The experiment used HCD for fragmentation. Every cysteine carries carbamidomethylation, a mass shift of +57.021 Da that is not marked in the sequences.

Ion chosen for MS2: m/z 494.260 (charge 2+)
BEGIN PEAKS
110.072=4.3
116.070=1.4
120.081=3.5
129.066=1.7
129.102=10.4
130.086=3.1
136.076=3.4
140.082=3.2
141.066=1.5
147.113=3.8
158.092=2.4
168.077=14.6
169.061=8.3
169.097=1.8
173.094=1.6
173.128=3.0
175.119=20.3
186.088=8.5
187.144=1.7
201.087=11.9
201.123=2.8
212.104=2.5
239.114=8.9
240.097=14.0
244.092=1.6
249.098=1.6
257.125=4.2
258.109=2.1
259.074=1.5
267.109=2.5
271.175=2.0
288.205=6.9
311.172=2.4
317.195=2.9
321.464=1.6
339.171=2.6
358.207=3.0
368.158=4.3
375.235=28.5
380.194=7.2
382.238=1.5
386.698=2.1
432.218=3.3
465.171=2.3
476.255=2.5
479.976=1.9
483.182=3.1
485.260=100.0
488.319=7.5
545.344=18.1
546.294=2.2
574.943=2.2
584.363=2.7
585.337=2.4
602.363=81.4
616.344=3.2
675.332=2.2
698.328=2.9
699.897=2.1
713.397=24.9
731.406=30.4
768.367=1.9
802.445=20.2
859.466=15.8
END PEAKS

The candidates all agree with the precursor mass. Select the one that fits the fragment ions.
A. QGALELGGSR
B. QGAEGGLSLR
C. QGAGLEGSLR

B fits best. Matching b and y ions: 6 for A, 11 for B and 8 for C.

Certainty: 0.90
Fragment matches: internal GA = 129.066, a2 = 158.092, b2-H2O = 168.077, b2-NH3 = 169.061, internal AE-CO = 173.094, internal LS-CO = 173.128, y1 = 175.119, b2 = 186.088, internal AE = 201.087, internal LS = 201.123, b3-H2O = 239.114, b3-NH3 = 240.097, internal EGG = 244.092, b3 = 257.125, internal GAE = 258.109, y2-NH3 = 271.175, y2 = 288.205, y3-NH3 = 358.207, b4-H2O = 368.158, y3 = 375.235, b6-NH3 = 483.182, p-H2O++ = 485.260, y4 = 488.319, y5 = 545.344, y6-NH3 = 585.337, y6 = 602.363, y7-H2O = 713.397, y7 = 731.406, y8 = 802.445, y9 = 859.466